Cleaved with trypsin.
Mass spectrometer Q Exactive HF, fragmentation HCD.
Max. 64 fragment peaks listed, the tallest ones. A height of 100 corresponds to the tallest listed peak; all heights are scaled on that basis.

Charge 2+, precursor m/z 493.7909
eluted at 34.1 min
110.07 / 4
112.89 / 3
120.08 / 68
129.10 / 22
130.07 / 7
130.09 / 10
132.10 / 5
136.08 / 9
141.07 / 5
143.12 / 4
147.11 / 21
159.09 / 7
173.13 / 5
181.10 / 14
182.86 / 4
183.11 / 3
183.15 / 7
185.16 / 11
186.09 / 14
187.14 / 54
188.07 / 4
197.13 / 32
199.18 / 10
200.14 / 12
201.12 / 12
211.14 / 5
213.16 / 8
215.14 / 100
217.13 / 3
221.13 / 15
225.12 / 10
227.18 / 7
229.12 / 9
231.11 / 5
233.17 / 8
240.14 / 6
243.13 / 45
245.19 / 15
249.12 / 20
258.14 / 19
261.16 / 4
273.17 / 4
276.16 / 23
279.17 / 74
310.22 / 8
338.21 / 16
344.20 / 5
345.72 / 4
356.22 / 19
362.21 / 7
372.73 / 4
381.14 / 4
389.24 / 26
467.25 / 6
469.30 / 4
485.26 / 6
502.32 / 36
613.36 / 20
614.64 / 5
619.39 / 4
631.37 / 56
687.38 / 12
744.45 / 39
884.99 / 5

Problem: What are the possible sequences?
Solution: ELIELLEK, 99%

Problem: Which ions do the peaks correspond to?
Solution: y1-H2O = 129.10, y1-NH3 = 130.09, y1 = 147.11, int LI-CO = 199.18, a2 = 215.14, b2-H2O = 225.12, int LI = 227.18, b2 = 243.13, y2-H2O = 258.14, y2 = 276.16, b3-H2O = 338.21, b3 = 356.22, y6++ = 372.73, y3 = 389.24, b4-H2O = 467.25, int LIEL = 469.30, b4 = 485.26, y4 = 502.32, y5-H2O = 613.36, y5 = 631.37, y6 = 744.45